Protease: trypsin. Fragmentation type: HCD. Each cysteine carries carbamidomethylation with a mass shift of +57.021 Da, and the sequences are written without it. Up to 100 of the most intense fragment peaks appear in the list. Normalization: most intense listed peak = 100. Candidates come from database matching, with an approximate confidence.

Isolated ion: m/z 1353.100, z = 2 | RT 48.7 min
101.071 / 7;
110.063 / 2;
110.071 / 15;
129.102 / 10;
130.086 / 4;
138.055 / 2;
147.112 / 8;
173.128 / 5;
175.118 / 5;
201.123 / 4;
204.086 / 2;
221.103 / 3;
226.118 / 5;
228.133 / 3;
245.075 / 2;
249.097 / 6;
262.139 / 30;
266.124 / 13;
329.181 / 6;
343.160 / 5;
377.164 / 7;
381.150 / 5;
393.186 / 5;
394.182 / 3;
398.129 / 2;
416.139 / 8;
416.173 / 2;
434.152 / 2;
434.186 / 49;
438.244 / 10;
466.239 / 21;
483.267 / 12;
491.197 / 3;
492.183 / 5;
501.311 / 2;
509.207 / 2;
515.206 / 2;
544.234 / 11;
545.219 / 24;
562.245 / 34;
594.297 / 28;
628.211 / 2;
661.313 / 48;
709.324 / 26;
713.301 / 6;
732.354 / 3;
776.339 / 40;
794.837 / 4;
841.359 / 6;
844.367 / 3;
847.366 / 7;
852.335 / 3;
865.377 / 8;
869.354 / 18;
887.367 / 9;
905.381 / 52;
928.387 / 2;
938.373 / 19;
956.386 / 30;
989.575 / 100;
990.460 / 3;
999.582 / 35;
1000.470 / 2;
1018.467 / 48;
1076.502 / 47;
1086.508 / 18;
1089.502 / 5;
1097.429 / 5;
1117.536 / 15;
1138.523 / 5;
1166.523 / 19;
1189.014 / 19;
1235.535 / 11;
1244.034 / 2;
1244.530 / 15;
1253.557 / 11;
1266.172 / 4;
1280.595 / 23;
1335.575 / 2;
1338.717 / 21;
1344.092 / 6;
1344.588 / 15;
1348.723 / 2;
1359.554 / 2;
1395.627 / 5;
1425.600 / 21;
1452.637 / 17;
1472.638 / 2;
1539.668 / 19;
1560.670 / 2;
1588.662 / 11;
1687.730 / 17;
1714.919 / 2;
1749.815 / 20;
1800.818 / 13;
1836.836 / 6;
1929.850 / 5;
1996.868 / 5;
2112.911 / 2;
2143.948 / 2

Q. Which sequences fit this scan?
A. TVQHQDCSPLSGDYVIEDVQGDDK (firm, 99%)

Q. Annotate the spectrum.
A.
immonium Q: 101.071
immonium H: 110.071
y1-H2O: 129.102
y1-NH3: 130.086
y1: 147.112
a2: 173.128
b2: 201.123
internal VQ: 228.133
internal ED: 245.075
y2: 262.139
internal QH: 266.124
b3: 329.181
internal DVQ: 343.160
y3: 377.164
internal HQD: 381.150
internal QHQ: 394.182
internal QGDD: 416.139
y4-H2O: 416.173
y4: 434.186
a4: 438.244
b4: 466.239
internal QHQD: 509.207
y5-H2O: 544.234
y5-NH3: 545.219
y5: 562.245
b5: 594.297
y6: 661.313
b6: 709.324
b13²⁺: 713.301
y7: 776.339
b14²⁺: 794.837
a7: 841.359
b15²⁺: 844.367
b7-NH3: 852.335
b7: 869.354
y8-H2O: 887.367
y8: 905.381
a8: 928.387
b8-H2O: 938.373
b8: 956.386
y9: 1018.467
y10: 1117.536
a10: 1138.523
b10: 1166.523
y21²⁺: 1189.014
b11-H2O: 1235.535
y22-H2O²⁺: 1244.034
y22-NH3²⁺: 1244.530
b11: 1253.557
y11: 1280.595
parent-H2O²⁺: 1344.092
parent-NH3²⁺: 1344.588
y12: 1395.627
b13: 1425.600
y13: 1452.637
y14: 1539.668
a14: 1560.670
b14: 1588.662
b15: 1687.730
y16: 1749.815
b16: 1800.818
y17: 1836.836
b17: 1929.850
y18: 1996.868
b19: 2143.948